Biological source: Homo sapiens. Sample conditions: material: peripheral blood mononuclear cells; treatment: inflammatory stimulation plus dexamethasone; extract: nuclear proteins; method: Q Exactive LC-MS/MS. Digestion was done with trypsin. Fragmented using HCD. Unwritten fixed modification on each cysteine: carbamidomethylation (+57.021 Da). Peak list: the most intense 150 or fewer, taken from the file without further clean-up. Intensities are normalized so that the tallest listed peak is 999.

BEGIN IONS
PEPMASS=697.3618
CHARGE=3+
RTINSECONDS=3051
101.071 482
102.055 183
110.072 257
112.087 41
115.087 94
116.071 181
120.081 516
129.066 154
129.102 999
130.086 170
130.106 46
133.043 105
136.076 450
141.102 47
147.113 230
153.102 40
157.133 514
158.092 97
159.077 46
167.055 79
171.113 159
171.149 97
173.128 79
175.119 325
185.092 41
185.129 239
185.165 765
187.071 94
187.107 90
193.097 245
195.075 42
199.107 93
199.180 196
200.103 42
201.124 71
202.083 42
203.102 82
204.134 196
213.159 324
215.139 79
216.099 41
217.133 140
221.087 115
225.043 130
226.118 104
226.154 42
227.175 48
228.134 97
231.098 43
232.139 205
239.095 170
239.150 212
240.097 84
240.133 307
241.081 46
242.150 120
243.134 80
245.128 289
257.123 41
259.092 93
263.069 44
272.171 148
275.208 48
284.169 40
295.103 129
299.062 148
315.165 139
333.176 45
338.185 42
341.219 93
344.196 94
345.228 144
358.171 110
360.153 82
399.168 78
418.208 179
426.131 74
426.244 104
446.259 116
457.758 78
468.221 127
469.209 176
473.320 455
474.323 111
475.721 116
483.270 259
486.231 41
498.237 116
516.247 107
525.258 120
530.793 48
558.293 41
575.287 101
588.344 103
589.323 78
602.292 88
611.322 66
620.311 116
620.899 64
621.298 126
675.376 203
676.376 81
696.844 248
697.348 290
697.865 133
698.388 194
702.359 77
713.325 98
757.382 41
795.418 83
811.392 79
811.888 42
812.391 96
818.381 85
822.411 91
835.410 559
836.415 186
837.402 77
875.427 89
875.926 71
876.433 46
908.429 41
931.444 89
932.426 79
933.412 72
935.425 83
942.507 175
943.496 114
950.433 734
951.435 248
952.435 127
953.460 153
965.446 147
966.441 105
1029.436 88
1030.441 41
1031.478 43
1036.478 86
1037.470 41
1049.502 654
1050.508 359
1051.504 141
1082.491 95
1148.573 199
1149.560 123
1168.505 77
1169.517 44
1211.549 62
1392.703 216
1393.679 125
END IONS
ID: IVQKNDPFVVDCSDKLGR, probability 0.99
Modified residues: only the fixed ones | Chemical formula: C90H148N26O29S | Precursor error: +0.5 ppm | Share of listed intensity explained: 41% | From protein: AT-rich interactive domain-containing protein 1A (ARID1A, O14497) | Residues: 1816-1833 | Organism: Homo sapiens | Precursor neutral mass: 2089.064 Da
Identified fragments: 101.07 imm Q; 112.09 imm R-NH3; 120.08 imm F; 133.04 imm C(cam); 158.09 y1-NH3; 175.12 y1; 185.17 a2; 213.16 b2; 226.15 b4-H2O 2+; 232.14 y2; 341.22 b3; 344.20 PFV internal; 345.23 y3; 358.17 KND internal; 360.15 DPF internal; 418.21 y7 2+; 473.32 y4; 474.32 y4 isotope; 475.72 y8 2+; 486.23 QKND internal; 516.25 y9-H2O 2+; 525.26 y9 2+; 558.29 PFVVD internal; 588.34 y5; 675.38 y6; 676.38 y6 isotope; 811.39 y14 2+; 811.89 y14 2+ isotope; 818.38 y7-NH3; 835.41 y7; 836.42 y7 isotope; 875.43 y15 2+; 875.93 y15 2+ isotope; 876.43 y15 2+ 2nd isotope; 932.43 y8-H2O; 933.41 y8-NH3; 942.51 b8; 950.43 y8; 951.44 y8 isotope; 952.44 y8 2nd isotope; 1031.48 y9-H2O; 1049.50 y9; 1050.51 y9 isotope; 1051.50 y9 2nd isotope; 1148.57 y10; 1392.70 y12